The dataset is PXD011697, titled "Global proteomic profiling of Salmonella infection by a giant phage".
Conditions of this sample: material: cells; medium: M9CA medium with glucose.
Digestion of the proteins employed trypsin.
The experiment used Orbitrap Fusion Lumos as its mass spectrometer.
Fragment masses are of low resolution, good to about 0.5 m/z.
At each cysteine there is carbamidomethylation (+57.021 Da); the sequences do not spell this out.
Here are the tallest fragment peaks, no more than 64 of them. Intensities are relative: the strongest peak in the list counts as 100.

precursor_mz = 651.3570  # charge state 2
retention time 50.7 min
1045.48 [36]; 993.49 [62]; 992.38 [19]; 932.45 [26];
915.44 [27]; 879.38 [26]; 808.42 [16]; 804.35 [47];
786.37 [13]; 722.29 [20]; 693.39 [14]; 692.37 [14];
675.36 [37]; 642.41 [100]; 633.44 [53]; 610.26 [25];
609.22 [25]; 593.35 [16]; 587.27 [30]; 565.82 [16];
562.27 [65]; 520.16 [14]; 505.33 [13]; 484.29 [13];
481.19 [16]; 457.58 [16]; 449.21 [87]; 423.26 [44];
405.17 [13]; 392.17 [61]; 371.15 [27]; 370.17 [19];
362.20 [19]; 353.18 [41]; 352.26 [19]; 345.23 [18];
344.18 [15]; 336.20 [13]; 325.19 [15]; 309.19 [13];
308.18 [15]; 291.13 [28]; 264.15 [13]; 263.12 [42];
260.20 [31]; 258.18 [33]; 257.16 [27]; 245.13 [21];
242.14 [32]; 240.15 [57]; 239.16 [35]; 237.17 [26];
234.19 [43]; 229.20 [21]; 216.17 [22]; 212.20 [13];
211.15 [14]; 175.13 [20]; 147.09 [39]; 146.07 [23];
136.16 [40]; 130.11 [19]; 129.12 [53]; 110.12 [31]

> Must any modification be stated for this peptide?
None to report.

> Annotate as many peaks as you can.
prec-H2O²⁺ = 642.41, y4 = 449.21, y5 = 562.27, b2-NH3 = 240.15, y1-H2O = 129.12, y7 = 804.35, y2 = 234.19, b3-NH3 = 353.18, y1 = 147.09, y6 = 675.36, y9 = 1045.48, b2-H2O = 239.16, y10²⁺ = 587.27, b2 = 257.16, y8-NH3 = 915.44, y8 = 932.45, b5-H2O = 609.22, a2 = 229.20, b6-H2O = 722.29, b3 = 370.17, y3 = 362.20, b3-H2O = 352.26, b4-NH3 = 481.19, y3-H2O = 344.18, y7-H2O = 786.37

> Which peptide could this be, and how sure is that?
1. QQLQEILSQSK - 99%